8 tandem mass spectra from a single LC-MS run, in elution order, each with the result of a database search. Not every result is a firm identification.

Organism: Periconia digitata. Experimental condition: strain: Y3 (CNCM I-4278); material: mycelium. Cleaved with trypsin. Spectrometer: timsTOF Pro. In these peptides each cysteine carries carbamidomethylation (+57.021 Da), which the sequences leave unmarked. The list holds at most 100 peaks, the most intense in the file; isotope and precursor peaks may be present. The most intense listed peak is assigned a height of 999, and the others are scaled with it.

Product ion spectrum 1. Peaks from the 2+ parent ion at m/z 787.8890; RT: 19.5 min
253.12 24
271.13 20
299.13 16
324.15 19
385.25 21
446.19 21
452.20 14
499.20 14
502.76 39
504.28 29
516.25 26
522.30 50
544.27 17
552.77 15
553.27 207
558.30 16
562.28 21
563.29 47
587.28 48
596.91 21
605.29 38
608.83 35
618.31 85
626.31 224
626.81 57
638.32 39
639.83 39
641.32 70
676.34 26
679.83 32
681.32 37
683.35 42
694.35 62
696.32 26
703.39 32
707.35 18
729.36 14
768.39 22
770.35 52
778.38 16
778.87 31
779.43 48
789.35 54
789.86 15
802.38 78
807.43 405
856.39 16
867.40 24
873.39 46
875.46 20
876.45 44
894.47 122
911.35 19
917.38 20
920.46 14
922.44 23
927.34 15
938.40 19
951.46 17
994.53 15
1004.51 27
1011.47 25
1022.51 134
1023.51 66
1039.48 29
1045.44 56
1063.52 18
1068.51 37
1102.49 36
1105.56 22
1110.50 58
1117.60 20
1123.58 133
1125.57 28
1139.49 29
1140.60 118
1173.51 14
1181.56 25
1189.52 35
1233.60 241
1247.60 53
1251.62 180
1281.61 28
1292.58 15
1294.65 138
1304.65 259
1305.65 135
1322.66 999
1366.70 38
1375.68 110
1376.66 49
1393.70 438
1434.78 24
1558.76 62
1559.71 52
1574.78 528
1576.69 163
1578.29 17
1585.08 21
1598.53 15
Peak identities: {"253.12": "y2", "324.15": "y3", "385.25": "b4", "452.20": "y4", "502.76": "b10-H2O^2", "504.28": "b5-H2O", "522.30": "b5", "553.27": "y5", "562.28": "b11^2", "626.31": "b12^2", "626.81": "b12^2 iso1", "676.34": "b7-H2O", "681.32": "y6", "694.35": "b7", "778.87": "precursor-H2O^2", "779.43": "a8", "807.43": "b8", "876.45": "b9-H2O", "894.47": "b9", "920.46": "y9-H2O", "994.53": "a10", "1004.51": "b10-H2O", "1022.51": "b10", "1023.51": "b10 iso1", "1105.56": "b11-H2O", "1123.58": "b11", "1173.51": "y11-NH3", "1233.60": "b12-H2O", "1251.62": "b12", "1304.65": "b13-H2O", "1305.65": "b13-H2O iso1", "1322.66": "b13", "1375.68": "b14-H2O", "1376.66": "b14-NH3", "1393.70": "b14", "1574.78": "precursor"}
Peptide candidates: {"AIVTHDGISQTQAAY": "secure, 99%"}
Chemical formula: C68H107N19O24
Protein's organism: Periconia digitata
Observed mass: 1573.763 Da
Termini: one end was not made by the enzyme
Order not shown by the fragments: A1-T4, D6-G7

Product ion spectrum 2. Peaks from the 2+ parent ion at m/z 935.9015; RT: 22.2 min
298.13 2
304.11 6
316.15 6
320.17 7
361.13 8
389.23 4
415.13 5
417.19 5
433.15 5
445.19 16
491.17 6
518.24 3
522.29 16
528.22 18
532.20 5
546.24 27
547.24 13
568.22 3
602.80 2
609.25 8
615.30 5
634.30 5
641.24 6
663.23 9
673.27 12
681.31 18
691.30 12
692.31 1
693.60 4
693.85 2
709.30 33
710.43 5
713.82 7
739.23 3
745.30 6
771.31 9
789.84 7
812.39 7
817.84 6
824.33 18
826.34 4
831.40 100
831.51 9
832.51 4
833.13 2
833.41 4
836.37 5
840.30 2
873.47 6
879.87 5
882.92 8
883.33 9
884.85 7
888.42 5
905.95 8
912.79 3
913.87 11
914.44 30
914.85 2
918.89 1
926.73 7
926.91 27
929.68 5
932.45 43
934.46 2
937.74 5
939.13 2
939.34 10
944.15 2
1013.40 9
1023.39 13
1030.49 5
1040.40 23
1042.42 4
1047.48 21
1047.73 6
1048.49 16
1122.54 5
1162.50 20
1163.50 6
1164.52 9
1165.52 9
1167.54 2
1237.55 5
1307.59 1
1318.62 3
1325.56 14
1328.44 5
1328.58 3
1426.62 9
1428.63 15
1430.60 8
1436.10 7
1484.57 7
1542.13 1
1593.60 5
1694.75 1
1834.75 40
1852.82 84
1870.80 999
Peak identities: {"298.13": "b3-H2O", "316.15": "b3", "389.23": "y3", "417.19": "a4", "445.19": "b4", "528.22": "b5-H2O", "546.24": "b5", "547.24": "b5 iso1", "615.30": "y5-H2O", "681.31": "a6", "691.30": "b6-H2O", "709.30": "b6", "713.82": "y12^2", "824.33": "b7", "831.40": "y7", "914.44": "y8-H2O", "926.91": "precursor-H2O^2", "932.45": "y8", "939.34": "b8", "1040.40": "b9", "1047.48": "y9", "1048.49": "y9 iso1", "1162.50": "y10", "1163.50": "y10 iso1", "1325.56": "y11", "1426.62": "y12", "1593.60": "b14-H2O", "1870.80": "precursor"}
Peptide candidates: {"LSDETYDDTPTDEELK": "probable, 90%"}
Chemical formula: C78H119N17O36
Protein's organism: Periconia digitata
Observed mass: 1869.788 Da
Termini: one end was not made by the enzyme
Order not shown by the fragments: L1-D3, P10-E13, E14-K16

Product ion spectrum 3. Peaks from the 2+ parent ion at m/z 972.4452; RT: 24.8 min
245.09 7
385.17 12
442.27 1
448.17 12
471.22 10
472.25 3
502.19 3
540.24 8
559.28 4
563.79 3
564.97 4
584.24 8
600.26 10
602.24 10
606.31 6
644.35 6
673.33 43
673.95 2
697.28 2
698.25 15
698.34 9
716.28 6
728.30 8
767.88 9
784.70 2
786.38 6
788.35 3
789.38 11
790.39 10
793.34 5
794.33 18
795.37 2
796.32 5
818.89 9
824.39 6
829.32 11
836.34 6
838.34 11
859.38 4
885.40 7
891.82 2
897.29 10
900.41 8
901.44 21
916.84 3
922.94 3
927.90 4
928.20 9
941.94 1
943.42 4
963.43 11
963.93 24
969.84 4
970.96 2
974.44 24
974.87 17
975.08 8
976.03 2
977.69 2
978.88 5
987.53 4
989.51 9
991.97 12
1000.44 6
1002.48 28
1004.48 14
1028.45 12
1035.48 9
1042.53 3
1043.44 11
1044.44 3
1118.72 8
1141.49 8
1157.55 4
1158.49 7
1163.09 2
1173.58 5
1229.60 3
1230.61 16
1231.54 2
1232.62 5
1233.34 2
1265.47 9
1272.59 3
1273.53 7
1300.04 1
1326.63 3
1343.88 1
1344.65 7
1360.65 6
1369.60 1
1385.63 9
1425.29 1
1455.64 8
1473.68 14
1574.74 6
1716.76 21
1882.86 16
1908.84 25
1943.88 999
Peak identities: {"471.22": "b4", "472.25": "y4", "559.28": "y5", "600.26": "b5", "606.31": "y12-H2O^2", "673.33": "y6", "697.28": "b6-H2O", "698.25": "b6-NH3", "788.35": "y7", "829.32": "b8", "901.44": "y8", "963.43": "precursor-H2O^2", "963.93": "precursor-NH3^2", "1002.48": "y9", "1229.60": "y12", "1326.63": "y13-H2O", "1344.65": "y13", "1385.63": "b13", "1455.64": "b14-NH3", "1473.68": "y14", "1716.76": "y16", "1943.88": "precursor"}
Peptide candidates: {"NLENEDGGITLDNSPAER": "probable, 90%"}
Chemical formula: C78H126N24O34
Protein's organism: Periconia digitata
Observed mass: 1942.876 Da
Termini: one end was not made by the enzyme
Order not shown by the fragments: N1-L2, E3-N4, P15-R18

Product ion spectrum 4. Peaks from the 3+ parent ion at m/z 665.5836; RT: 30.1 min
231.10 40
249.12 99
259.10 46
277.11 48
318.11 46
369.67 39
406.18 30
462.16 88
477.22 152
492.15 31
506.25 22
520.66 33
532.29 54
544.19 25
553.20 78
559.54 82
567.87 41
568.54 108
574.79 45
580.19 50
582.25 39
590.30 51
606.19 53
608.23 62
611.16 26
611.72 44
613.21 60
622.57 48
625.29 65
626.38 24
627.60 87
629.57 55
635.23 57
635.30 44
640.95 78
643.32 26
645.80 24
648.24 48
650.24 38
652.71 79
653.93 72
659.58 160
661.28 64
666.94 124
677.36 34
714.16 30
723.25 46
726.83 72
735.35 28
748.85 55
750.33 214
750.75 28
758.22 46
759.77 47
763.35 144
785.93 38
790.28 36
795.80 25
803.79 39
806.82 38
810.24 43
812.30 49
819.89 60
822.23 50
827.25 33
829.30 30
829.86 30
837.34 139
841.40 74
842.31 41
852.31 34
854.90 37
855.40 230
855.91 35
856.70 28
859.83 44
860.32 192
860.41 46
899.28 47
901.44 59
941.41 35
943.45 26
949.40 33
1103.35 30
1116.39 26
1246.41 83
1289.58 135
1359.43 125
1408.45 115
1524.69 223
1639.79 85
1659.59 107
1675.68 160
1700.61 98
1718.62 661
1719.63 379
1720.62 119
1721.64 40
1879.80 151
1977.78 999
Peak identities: {"259.10": "b2-H2O", "277.11": "b2", "406.18": "y3", "477.22": "y4", "590.30": "y5", "622.57": "y16^3", "659.58": "precursor-H2O^3", "714.16": "b6", "750.33": "y6", "827.25": "b7", "859.83": "y15^2", "949.40": "y8-NH3", "1700.61": "y15-H2O", "1718.62": "y15", "1719.63": "y15 iso1", "1720.62": "y15 iso2", "1721.64": "y15 iso3"}
Peptide candidates: {"EFPDGDLTTESCLAACR plus an iron(III) ion in place of three protons (+52.911 Da), site not determined": "uncertain, 40%"}
Observed mass: 1993.729 Da

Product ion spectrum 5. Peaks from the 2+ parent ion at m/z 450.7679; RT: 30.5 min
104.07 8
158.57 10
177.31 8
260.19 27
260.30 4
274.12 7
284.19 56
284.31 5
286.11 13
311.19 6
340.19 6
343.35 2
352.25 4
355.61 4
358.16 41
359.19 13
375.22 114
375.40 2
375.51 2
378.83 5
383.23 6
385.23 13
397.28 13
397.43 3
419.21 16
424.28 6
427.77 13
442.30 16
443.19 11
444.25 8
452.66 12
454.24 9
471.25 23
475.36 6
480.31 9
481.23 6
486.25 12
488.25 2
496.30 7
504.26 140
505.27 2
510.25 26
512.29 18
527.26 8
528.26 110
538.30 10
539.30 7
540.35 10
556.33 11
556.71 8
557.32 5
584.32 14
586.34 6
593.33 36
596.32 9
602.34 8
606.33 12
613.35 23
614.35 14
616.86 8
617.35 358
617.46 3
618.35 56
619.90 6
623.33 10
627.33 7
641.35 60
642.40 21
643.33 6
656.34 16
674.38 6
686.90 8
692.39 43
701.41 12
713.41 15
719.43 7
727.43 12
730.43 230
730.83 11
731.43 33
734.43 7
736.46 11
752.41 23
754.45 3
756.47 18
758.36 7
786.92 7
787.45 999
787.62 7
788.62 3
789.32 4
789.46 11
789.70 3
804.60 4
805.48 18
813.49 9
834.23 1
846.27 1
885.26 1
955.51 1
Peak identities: {"260.19": "y2", "284.19": "b3", "358.16": "LED internal", "375.22": "y3", "385.23": "y7-H2O^2", "397.28": "b4", "486.25": "y4-H2O", "504.26": "y4", "613.35": "a6", "614.35": "a6 iso1", "617.35": "y5", "618.35": "y5 iso1", "623.33": "b6-H2O", "641.35": "b6", "713.41": "y6-NH3", "730.43": "y6", "731.43": "y6 iso1", "787.45": "y7"}
Peptide candidates: {"LGLLEDIK": "secure, 99%"}
Chemical formula: C41H73N9O13
Protein's organism: Periconia digitata
Observed mass: 899.521 Da
Termini: one end was not made by the enzyme
Order not shown by the fragments: I7-K8

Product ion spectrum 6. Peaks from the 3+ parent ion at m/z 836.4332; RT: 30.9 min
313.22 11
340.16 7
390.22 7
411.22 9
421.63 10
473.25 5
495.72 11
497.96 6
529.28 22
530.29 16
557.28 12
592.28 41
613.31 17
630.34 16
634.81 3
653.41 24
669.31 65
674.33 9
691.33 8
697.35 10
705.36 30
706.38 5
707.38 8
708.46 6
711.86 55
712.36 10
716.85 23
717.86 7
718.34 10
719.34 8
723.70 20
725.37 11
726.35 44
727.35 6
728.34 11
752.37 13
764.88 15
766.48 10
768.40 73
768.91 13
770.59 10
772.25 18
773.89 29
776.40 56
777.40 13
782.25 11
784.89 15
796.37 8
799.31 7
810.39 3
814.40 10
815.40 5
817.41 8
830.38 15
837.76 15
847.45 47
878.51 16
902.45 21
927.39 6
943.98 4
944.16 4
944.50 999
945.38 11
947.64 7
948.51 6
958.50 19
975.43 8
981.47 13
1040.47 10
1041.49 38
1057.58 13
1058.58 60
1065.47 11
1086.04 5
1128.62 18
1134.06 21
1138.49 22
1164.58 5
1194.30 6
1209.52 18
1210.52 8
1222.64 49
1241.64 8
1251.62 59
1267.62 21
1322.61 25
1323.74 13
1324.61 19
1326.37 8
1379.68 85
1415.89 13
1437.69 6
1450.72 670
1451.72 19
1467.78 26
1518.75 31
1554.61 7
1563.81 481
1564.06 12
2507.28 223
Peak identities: {"529.28": "y10^2", "592.28": "y5", "705.36": "y6", "716.85": "b14-H2O^2", "773.89": "b15-NH3^2", "776.40": "y7", "796.37": "b8-H2O", "814.40": "b8", "815.40": "b8 iso1", "847.45": "y8", "944.50": "y9", "958.50": "b19^2", "1040.47": "b10", "1057.58": "y10", "1128.62": "y11", "1379.68": "b13", "1450.72": "b14", "1451.72": "b14 iso1", "1467.78": "y14", "1563.81": "b15", "2507.28": "precursor"}
Peptide candidates: {"IKPGSEDSPEPIEAIPAAIETNTK": "probable, 90%"}
Chemical formula: C109H179N27O40
Protein's organism: Periconia digitata
Observed mass: 2506.278 Da
Termini: one end was not made by the enzyme
Order not shown by the fragments: I1-S8, P9-E10, P11-E13, E20-K24

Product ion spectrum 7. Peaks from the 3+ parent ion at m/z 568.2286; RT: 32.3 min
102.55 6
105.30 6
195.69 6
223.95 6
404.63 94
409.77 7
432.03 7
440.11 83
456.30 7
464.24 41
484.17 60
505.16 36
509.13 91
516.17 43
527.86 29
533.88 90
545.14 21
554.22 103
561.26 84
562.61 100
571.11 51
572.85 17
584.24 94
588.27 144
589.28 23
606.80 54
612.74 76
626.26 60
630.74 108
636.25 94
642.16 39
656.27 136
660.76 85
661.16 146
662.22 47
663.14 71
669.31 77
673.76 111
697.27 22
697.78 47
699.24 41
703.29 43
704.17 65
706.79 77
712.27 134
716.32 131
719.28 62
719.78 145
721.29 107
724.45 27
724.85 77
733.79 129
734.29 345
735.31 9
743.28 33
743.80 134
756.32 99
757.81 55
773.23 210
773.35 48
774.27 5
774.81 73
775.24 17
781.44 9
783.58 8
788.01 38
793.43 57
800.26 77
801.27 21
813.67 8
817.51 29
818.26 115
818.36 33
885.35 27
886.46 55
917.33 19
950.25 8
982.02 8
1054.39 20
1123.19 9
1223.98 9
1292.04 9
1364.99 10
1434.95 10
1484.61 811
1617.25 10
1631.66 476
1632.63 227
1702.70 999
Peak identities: {"584.24": "y9^2", "588.27": "y4", "704.17": "b6", "716.32": "y5", "733.79": "y12-H2O^2", "734.29": "y12-NH3^2", "756.32": "y6-NH3", "773.35": "y6", "886.46": "y7", "1484.61": "y12", "1631.66": "y13", "1702.70": "precursor"}
Peptide candidates: {"AFESTDLLGQYYSR, carrying an iron(III) ion in place of three protons (+52.911 Da) at an undetermined site": "probable, 90%"}
Protein's organism: Periconia digitata
Observed mass: 1701.664 Da

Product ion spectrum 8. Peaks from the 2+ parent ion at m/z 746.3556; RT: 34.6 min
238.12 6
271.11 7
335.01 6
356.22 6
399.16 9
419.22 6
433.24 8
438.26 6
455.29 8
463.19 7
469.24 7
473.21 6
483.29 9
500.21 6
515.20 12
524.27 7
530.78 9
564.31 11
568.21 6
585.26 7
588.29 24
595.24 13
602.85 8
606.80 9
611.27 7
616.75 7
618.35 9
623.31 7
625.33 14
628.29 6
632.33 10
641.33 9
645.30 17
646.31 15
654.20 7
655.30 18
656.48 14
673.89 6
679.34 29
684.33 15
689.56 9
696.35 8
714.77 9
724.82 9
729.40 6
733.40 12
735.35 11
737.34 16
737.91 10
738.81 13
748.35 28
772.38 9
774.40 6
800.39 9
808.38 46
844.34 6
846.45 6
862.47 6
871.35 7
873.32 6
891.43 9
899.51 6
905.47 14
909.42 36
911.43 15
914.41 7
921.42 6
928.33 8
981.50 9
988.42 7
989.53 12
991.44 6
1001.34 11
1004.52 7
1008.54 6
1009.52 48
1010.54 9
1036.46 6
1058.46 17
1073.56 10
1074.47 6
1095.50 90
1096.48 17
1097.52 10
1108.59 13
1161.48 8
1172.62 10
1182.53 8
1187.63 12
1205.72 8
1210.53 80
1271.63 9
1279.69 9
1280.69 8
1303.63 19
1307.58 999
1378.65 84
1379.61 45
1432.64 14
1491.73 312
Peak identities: {"399.16": "PDW internal", "564.31": "y4", "679.34": "y5", "684.33": "b6", "737.34": "precursor-H2O^2", "808.38": "y6", "909.42": "y7", "1095.50": "y8", "1210.53": "y9", "1307.58": "y10"}
Peptide candidates: {"LAPDWTEDEIFR": "secure, 99%"}
Chemical formula: C68H98N16O22
Protein's organism: Periconia digitata
Observed mass: 1490.697 Da
Termini: one end was not made by the enzyme
Order not shown by the fragments: L1-A2, E9-R12